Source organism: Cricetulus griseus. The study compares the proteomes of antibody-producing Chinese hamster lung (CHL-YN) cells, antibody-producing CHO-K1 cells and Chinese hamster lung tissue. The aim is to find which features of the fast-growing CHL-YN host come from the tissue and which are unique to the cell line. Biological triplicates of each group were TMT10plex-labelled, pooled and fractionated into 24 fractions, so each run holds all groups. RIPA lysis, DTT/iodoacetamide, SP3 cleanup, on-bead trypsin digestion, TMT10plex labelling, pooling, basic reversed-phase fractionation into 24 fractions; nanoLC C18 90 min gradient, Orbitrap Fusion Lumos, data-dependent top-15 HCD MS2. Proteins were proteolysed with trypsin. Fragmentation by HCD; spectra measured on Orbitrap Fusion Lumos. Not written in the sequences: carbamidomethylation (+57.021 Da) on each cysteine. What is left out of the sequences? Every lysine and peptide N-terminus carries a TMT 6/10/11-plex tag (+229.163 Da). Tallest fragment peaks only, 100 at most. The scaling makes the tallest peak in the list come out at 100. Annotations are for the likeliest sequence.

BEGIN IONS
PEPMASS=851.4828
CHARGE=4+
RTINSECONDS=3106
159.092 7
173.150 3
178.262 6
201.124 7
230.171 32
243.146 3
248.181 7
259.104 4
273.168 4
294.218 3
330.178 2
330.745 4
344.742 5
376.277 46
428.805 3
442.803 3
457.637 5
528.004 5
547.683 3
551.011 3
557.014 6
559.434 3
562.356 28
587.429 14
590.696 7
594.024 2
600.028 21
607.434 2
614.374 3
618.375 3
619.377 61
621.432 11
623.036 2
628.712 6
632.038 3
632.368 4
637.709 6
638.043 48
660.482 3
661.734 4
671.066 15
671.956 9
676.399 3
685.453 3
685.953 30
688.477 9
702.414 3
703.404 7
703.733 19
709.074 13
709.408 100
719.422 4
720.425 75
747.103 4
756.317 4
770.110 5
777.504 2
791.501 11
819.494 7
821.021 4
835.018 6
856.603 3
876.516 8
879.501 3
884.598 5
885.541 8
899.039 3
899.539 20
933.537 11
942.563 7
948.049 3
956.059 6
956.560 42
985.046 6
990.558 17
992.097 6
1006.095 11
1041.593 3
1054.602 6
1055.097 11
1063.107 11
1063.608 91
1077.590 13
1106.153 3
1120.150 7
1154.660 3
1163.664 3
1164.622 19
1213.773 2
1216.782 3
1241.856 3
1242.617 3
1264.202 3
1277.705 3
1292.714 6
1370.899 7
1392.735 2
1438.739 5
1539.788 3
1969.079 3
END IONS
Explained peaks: 376.277 is y1 +K, 562.356 is y2 +W, 619.377 is y3 +G, 720.425 is y4 +T, 819.494 is y5 +V, 876.516 is y6 +G, 933.537 is y7 +G, 990.558 is y8 +G, 1077.590 is y9 +S, 1164.622 is y10 +S, 1277.705 is y11 +I, 1392.735 is y12 +D, 587.429 is b1 +K, 294.218 is b1^2, 688.477 is b2 +T, 344.742 is b2^2, 884.598 is b4 +PV, 442.803 is b4^2, 1241.856 is b5 +K, 621.432 is b5^2, 1370.899 is b6 +E, 685.953 is b6^2, 457.637 is b6^3, 791.501 is b8^2 +PN, 528.004 is b8^3, 835.018 is b9^2 +S, 557.014 is b9^3, 899.539 is b10^2 +E, 600.028 is b10^3, 956.560 is b11^2 +N, 638.043 is b11^3, 1006.095 is b12^2 +V, 671.066 is b12^3, 1063.608 is b13^2 +D, 709.408 is b13^3, 1120.150 is b14^2 +I, 747.103 is b14^3, 1163.664 is b15^2 +S, 1264.202 is b18^2 +SGG, 1292.714 is b19^2 +G, 273.168 is y2-17^2, 702.414 is y4-18, 703.404 is y4-17, 948.049 is b11-17^2, 1054.602 is b13-18^2, 1055.097 is b13-17^2, 1154.660 is b15-18^2, 559.434 is a1, 660.482 is a2, 856.603 is a4, 201.124 is IS internal, 259.104 is SGGG internal, 159.092 is imm(W), 230.171 is tag ion
Top hit: KTPVKEPNSENVDISSGGGVTGWK
Certainty: confident, 99%
Other candidates: none close
Modified residues: only the fixed ones
Calculated monoisotopic mass: 3401.8966 Da
Error: +1.6 ppm
Bonds covered: 21 of 23
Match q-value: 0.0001
Protein's organism: Cricetulus griseus
Measured neutral mass: 3401.902 Da
Residues the ladder does not order: P3-V4, P7-N8